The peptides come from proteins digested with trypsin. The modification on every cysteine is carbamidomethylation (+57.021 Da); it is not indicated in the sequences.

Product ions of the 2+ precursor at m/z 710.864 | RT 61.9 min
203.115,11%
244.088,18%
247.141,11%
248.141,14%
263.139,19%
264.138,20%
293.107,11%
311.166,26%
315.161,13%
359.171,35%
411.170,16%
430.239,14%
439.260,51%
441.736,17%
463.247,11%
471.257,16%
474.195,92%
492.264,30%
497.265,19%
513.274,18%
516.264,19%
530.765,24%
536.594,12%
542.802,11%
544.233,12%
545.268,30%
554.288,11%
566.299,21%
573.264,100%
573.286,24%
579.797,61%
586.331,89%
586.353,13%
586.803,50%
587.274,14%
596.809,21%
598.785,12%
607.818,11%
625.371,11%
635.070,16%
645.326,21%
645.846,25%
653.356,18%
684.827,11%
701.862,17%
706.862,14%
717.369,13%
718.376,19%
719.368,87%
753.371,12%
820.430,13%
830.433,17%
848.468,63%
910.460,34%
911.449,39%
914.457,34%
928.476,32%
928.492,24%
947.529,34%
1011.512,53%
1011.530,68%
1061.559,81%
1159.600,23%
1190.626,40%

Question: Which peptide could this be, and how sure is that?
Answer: MVQDVKPGGVFMI (99%)

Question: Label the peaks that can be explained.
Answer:
* 263.139 = y2
* 311.166 = internal PGGV
* 359.171 = b3
* 474.195 = b4
* 497.265 = b10-H2O^2
* 545.268 = a5
* 566.299 = y5
* 573.264 = b5
* 579.797 = b11^2
* 586.803 = y11-H2O^2
* 645.326 = b12^2
* 701.862 = parent-H2O^2
* 848.468 = y8
* 947.529 = y9
* 1011.530 = b10
* 1190.626 = y11

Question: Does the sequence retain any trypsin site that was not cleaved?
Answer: No site was missed.

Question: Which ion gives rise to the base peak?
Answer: The ion at m/z 573.264 is b5, corresponding to the first 5 residues (MVQDV), charge 1+.

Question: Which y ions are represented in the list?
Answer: y2, y5, y8, y9 and y11.